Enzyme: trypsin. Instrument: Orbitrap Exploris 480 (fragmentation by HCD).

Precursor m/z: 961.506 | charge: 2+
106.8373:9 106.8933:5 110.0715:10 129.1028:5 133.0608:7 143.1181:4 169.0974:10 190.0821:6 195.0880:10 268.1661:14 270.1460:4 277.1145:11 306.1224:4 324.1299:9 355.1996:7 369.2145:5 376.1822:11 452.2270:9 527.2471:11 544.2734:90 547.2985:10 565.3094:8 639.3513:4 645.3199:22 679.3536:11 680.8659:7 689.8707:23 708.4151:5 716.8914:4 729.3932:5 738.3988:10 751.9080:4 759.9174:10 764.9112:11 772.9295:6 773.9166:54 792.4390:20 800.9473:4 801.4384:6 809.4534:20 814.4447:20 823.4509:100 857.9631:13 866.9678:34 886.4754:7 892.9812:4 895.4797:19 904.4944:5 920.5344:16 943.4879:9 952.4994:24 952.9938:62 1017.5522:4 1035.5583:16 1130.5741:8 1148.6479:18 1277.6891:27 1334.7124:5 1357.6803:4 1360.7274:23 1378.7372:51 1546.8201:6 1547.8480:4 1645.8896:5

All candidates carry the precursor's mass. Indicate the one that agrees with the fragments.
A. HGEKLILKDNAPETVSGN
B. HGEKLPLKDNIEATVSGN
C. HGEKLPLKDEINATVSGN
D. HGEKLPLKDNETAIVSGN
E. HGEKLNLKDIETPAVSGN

E
The number of matched b and y ions is 18 for A, 17 for B, 17 for C, 17 for D and 28 for E.

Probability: 0.99
Peak labels: 110.0715: imm H, 133.0608: y1, 169.0974: int(PA), 190.0821: y2, 195.0880: b2, 268.1661: int(PAV), 270.1460: int(TPA), 277.1145: y3, 306.1224: b3-H2O, 324.1299: b3, 355.1996: int(PAVS), 369.2145: int(TPAV), 376.1822: y4, 452.2270: b4, 527.2471: y6-NH3, 544.2734: y6, 547.2985: b5-H2O, 565.3094: b5, 639.3513: b11 2+, 645.3199: y7, 679.3536: b6, 680.8659: b12-H2O 2+, 689.8707: b12 2+, 729.3932: b13-H2O 2+, 738.3988: b13 2+, 764.9112: b14-H2O 2+, 773.9166: b14 2+, 792.4390: b7, 814.4447: b15-H2O 2+, 823.4509: b15 2+, 857.9631: b16-H2O 2+, 866.9678: b16 2+, 886.4754: b17-H2O 2+, 892.9812: y17 2+, 895.4797: b17 2+, 920.5344: b8, 952.4994: precursor-H2O 2+, 952.9938: precursor-NH3 2+, 1017.5522: b9-H2O, 1035.5583: b9, 1130.5741: y11, 1148.6479: b10, 1277.6891: b11, 1360.7274: b12-H2O, 1378.7372: b12, 1546.8201: b14, 1645.8896: b15